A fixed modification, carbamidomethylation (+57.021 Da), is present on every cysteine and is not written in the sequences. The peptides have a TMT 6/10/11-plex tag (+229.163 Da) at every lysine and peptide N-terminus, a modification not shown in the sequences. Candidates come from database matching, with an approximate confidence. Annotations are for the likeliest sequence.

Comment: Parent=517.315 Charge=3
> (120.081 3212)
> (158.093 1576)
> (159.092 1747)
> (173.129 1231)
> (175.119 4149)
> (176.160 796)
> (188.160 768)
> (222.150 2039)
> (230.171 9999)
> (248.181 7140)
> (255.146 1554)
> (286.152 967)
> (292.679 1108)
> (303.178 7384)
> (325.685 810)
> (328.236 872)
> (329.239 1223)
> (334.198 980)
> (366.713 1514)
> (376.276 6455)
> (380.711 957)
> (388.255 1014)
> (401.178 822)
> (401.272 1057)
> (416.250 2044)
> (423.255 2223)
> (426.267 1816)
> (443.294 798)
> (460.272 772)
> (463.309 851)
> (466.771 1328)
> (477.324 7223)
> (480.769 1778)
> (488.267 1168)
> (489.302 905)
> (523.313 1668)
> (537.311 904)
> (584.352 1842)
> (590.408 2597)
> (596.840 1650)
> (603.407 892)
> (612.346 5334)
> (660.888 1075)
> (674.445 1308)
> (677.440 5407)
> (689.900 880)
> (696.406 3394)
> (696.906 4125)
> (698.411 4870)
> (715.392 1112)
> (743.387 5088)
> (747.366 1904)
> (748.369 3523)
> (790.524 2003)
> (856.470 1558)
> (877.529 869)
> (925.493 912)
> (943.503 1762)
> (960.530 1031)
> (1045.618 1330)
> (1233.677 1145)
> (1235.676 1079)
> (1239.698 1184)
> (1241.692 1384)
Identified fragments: 376.276: y1 +K; 477.324: y2 +T; 590.408: y3 +L; 677.440: y4 +S; 790.524: y5 +L; 443.294: b2 +GR; 222.150: b2++; 380.711: b4++ +WM; 960.530: b6 +LS; 480.769: b6++; 537.311: b7++ +L; 426.267: b2-NH3; 612.346: b3-NH3; 743.387: b4-NH3; 856.470: b5-NH3; 943.503: b6-NH3; 159.092: imm. W; 230.171: whole tag
Shortlist: {"GRWMLSLTK": "99%"}
PTMs: only the fixed ones
Formula: C65[13C]8H122N16[15N]2O16S
Theoretical neutral mass: 1548.9216 Da
Explained intensity: 41%
Bond coverage: 6 of 8
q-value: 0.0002
Protein match: 2',3'-cyclic-nucleotide 3'-phosphodiesterase (Cnp, P16330)
Precursor neutral mass: 1548.923 Da

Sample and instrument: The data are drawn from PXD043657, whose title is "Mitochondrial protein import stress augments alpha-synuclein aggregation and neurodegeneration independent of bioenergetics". Material from Mus musculus was analysed. Experimental condition: material: spinal cord, Triton X-100 insoluble fraction; extract: 0.5% Triton X-100 insoluble fraction. Proteolytic enzyme: trypsin. Acquisition was done on Orbitrap Fusion Lumos.